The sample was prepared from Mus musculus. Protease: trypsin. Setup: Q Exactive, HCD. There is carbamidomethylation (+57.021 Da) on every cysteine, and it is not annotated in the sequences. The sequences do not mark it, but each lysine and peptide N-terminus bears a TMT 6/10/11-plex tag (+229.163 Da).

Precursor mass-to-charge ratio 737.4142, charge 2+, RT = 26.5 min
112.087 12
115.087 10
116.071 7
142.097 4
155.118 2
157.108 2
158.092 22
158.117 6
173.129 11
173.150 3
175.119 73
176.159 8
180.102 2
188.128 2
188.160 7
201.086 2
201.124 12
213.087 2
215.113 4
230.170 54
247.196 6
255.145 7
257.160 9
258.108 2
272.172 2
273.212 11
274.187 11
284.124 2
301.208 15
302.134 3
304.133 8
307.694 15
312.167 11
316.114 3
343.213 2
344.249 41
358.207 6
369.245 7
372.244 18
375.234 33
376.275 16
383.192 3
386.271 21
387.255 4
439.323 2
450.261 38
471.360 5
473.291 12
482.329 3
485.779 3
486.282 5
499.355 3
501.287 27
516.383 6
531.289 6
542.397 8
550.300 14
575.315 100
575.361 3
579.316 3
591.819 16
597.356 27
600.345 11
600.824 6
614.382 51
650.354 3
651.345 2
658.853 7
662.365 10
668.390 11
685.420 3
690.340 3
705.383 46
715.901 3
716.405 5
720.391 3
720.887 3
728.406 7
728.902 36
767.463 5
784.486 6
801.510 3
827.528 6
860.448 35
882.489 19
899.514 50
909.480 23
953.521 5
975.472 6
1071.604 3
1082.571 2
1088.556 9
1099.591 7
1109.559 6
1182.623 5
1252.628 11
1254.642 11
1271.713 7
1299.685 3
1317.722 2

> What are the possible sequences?
RIDAVDAETVR, 0.99

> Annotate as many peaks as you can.
112.087: Imm-R-NH3, 157.108: y1-H2O+, 158.092: y1-NH3+, 173.129: int(TV-CO), 175.119: y1+, 201.086: int(AE), 201.124: int(TV), 230.170: whole tag, 257.160: y2-NH3+, 274.187: y2+, 284.124: int(AET-H2O), 302.134: int(AET), 316.114: int(DAE), 358.207: y3-NH3+, 375.234: y3+, 386.271: b1+, 450.261: b6++, 471.360: a2+, 482.329: b2-NH3+, 485.779: b7++, 499.355: b2+, 550.300: b8++, 575.315: y5+, 591.819: b9-H2O++, 597.356: b3-NH3+, 600.824: b9++, 614.382: b3+, 650.354: b10++, 668.390: b4-NH3+, 685.420: b4+, 690.340: y6+, 728.406: precursor-H2O++, 728.902: precursor-NH3++, 767.463: b5-NH3+, 784.486: b5+, 860.448: y8+, 882.489: b6-NH3+, 899.514: b6+, 953.521: b7-NH3+, 975.472: y9+, 1071.604: a8+, 1082.571: b8-NH3+, 1088.556: y10+, 1099.591: b8+, 1182.623: b9-H2O+

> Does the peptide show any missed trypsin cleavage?
The count is 1, after R1.

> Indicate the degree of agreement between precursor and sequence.
With a calculated m/z of 737.4148, the error comes to -0.8 ppm.